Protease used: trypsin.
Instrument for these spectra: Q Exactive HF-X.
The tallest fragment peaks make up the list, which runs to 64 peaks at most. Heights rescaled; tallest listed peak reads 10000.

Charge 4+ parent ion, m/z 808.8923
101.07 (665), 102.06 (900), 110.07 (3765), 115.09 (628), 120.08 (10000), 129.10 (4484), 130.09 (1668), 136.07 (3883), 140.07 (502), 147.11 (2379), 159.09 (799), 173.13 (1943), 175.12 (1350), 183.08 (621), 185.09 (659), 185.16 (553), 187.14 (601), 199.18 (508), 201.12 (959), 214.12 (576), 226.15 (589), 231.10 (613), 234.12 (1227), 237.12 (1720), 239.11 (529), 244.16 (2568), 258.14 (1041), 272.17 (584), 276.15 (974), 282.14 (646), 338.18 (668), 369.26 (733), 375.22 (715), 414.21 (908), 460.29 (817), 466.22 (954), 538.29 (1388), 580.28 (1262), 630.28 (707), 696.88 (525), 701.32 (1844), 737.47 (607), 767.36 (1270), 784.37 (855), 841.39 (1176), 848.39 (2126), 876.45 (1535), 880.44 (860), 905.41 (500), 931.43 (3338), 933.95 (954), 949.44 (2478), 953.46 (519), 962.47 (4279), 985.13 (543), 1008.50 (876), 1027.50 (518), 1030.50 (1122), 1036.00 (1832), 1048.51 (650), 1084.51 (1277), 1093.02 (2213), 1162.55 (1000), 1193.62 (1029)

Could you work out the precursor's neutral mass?
From (m/z − 1.00728) × 4 we get 3231.540 Da.

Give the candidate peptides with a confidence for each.
LYHSEAFTVNFGDTEEAKK(+57.02)QINDYVEK
P(correct): 0.85

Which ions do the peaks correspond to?
imm(Q): 101.07
imm(E): 102.06
imm(H): 110.07
imm(F): 120.08
y1-18: 129.10
y1-17: 130.09
imm(Y): 136.07
y1: 147.11
int TV-28: 173.13
int TV: 201.12
int VN: 214.12
int TE: 231.10
y2-18: 258.14
y2: 276.15
y3: 375.22
b3: 414.21
b8-18^2+: 466.22
y4: 538.29
b5: 630.28
y11^2+: 696.88
b6: 701.32
y6: 767.36
b7: 848.39
y14^2+: 876.45
y7: 880.44
b8-18: 931.43
y15^2+: 933.95
b8: 949.44
y16^2+: 962.47
y8: 1008.50
y17-17^2+: 1027.50
b9-18: 1030.50
y17^2+: 1036.00
b9: 1048.51
y18-17^2+: 1084.51
y18^2+: 1093.02
b10: 1162.55
y9: 1193.62

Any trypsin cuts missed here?
1 missed, following K18.